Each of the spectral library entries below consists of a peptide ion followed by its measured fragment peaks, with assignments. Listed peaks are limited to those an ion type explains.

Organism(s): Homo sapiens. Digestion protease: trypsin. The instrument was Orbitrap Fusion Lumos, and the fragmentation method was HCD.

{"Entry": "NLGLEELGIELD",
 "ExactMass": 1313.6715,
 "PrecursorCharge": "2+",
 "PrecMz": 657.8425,
 "peaks": [
  {"m_z": 134.045, "relInt": 45, "label": "y1"},
  {"m_z": 143.118, "relInt": 25, "label": "internal LG-CO"},
  {"m_z": 171.113, "relInt": 18, "label": "internal LG"},
  {"m_z": 200.139, "relInt": 44, "label": "a2"},
  {"m_z": 215.139, "relInt": 39, "label": "internal LE-CO"},
  {"m_z": 225.123, "relInt": 15, "label": "internal LE-H2O"},
  {"m_z": 228.134, "relInt": 40, "label": "b2"},
  {"m_z": 243.134, "relInt": 37, "label": "internal LE"},
  {"m_z": 247.128, "relInt": 100, "label": "y2"},
  {"m_z": 285.155, "relInt": 34, "label": "b3"},
  {"m_z": 300.155, "relInt": 29, "label": "internal GLE"},
  {"m_z": 358.160, "relInt": 14, "label": "y3-H2O"},
  {"m_z": 413.239, "relInt": 23, "label": "internal LGLE"},
  {"m_z": 510.255, "relInt": 12, "label": "b5-NH3"},
  {"m_z": 527.282, "relInt": 17, "label": "b5"},
  {"m_z": 639.298, "relInt": 22, "label": "b6-NH3"},
  {"m_z": 752.382, "relInt": 30, "label": "b7-NH3"},
  {"m_z": 769.408, "relInt": 16, "label": "b7"},
  {"m_z": 809.403, "relInt": 81, "label": "b8-NH3"},
  {"m_z": 826.430, "relInt": 44, "label": "b8"},
  {"m_z": 922.486, "relInt": 30, "label": "b9-NH3"},
  {"m_z": 939.513, "relInt": 33, "label": "b9"},
  {"m_z": 1051.528, "relInt": 14, "label": "b10-NH3"},
  {"m_z": 1068.555, "relInt": 36, "label": "b10"}
]}
Match probability: 99%